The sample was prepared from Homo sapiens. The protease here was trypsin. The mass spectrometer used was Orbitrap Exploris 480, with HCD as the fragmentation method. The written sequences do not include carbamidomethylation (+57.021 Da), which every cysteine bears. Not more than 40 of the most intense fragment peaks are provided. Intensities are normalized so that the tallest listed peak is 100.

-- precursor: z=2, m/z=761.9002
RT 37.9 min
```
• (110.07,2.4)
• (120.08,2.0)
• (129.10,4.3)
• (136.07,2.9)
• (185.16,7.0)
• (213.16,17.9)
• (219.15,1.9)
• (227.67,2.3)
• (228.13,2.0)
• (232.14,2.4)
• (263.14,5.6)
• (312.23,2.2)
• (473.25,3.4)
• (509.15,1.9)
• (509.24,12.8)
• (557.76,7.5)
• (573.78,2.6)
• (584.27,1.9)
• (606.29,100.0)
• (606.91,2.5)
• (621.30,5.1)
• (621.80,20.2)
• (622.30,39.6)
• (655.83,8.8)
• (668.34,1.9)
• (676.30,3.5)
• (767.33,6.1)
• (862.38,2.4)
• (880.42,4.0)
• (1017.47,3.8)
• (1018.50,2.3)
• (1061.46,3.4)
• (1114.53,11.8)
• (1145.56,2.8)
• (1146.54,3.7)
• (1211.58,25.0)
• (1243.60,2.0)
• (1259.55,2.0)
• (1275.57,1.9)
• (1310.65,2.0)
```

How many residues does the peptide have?
14 amino acid residues.

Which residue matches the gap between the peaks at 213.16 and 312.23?
The observed gap, 99.07, agrees with the residue mass of valine (V), 99.07.

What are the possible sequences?
- IVVPPHLGYGEEGR [very high]

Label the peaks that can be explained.
Imm-H	110.07
Imm-Y	136.07
a2+	185.16
b2+	213.16
y2+	232.14
b3+	312.23
y9++	509.24
y10++	557.76
y11++	606.29
y12++	655.83
y7+	767.33
y8+	880.42
y9+	1017.47
y10+	1114.53
y11+	1211.58
y12+	1310.65

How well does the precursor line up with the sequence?
theoretical_mz=761.9043; error=-5.3 ppm.

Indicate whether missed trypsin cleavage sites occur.
There are none.

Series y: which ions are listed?
y2, y7, y8, y9, y10, y11 and y12.

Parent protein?
Peptidyl-prolyl cis-trans isomerase FKBP9 (FKBP9, O95302), residues 333 to 346.